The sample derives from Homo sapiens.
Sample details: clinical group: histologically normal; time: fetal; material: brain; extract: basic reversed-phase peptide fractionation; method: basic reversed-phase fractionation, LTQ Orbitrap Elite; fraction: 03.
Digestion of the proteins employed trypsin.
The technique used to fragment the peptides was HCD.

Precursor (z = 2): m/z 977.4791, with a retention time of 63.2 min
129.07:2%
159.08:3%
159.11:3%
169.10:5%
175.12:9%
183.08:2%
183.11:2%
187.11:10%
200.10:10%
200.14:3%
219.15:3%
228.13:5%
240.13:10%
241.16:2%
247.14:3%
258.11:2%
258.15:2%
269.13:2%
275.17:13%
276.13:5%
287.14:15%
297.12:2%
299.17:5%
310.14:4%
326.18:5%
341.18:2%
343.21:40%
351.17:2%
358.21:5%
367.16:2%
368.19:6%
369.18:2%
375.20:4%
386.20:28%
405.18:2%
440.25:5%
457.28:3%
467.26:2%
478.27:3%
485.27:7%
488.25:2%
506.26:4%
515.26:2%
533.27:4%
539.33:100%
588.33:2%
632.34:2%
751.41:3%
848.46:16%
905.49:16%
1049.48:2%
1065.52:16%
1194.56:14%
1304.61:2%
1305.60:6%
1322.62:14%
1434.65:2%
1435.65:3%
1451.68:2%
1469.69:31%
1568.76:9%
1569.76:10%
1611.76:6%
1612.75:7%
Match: VSAQVFQEC[Carbamidomethyl]GPPDPVPAR, 0.99
Theoretical neutral mass: 1952.9414 Da; Precursor error: +1.1 ppm; Cleavages seen: 13 of 17; Taxon: Homo sapiens; Precursor neutral mass: 1952.944 Da; Order taken from the database: V1-S2, P12-D13, P14-V15, P16-A17
Annotation: 159.08 SA internal, 159.11 a2, 169.10 b2-H2O, 175.12 y1, 187.11 b2, 200.10 AQ internal, 200.14 QV-CO internal, 219.15 VF-CO internal, 228.13 QV internal, 240.13 b3-H2O, 247.14 VF internal, 258.11 QE internal, 258.15 b3, 269.13 SAQ-H2O internal, 276.13 FQ internal, 287.14 SAQ internal, 299.17 AQV internal, 310.14 PPD internal, 326.18 y3-NH3, 343.21 y3, 358.21 a4, 367.16 GPPD internal, 368.19 b4-H2O, 369.18 b4-NH3, 375.20 QVF internal, 386.20 b4, 405.18 FQE internal, 457.28 a5, 467.26 b5-H2O, 485.27 b5, 506.26 PPDPV internal, 539.33 y5, 632.34 b6, 751.41 y7, 848.46 y8, 905.49 y9, 1049.48 b9, 1065.52 y10, 1194.56 y11, 1304.61 y12-H2O, 1305.60 y12-NH3, 1322.62 y12, 1451.68 y13-H2O, 1469.69 y13, 1568.76 y14, 1569.76 y14 13C, 1611.76 b15, 1612.75 b15 13C